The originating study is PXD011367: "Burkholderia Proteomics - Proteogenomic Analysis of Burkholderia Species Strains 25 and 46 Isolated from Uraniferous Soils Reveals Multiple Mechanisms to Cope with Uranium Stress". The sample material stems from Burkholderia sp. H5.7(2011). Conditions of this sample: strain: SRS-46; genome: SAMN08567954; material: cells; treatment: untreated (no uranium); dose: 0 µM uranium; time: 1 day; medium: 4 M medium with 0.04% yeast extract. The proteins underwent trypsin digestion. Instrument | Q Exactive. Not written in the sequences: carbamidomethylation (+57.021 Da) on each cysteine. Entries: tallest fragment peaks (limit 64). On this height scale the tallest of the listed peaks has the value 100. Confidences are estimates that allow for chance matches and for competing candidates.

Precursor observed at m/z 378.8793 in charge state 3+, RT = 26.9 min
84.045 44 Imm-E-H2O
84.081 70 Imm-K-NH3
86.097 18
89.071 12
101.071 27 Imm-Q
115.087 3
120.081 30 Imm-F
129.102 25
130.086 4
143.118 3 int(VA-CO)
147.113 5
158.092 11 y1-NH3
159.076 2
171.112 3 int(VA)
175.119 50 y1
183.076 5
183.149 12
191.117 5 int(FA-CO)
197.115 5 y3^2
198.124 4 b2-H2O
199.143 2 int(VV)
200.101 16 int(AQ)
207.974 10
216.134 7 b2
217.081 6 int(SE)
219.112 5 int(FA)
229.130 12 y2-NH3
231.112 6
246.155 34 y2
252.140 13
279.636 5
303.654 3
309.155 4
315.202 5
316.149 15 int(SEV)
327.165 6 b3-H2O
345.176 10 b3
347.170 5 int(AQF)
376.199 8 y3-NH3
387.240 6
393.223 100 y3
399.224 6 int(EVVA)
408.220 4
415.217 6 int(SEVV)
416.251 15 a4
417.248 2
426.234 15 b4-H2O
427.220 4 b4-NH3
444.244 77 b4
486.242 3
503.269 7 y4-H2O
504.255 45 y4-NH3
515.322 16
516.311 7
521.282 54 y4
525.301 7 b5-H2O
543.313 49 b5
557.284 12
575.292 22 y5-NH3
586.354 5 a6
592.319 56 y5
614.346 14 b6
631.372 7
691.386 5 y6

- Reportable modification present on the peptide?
  None.

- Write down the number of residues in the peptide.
  10 residues.

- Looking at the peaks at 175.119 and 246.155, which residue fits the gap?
  gap=71.036; residue=alanine (A); residue mass=71.037

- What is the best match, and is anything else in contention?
  KSEVVAQFAR
Assignment confidence: almost certain, 99%
Also possible: none in contention

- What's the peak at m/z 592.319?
  The identity of the m/z 592.319 peak is y5: the last 5 residues (AQFAR), charge 1+.

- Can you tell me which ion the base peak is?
  The signal at m/z 393.223 is annotated y3: the last 3 residues (FAR), charge 1+.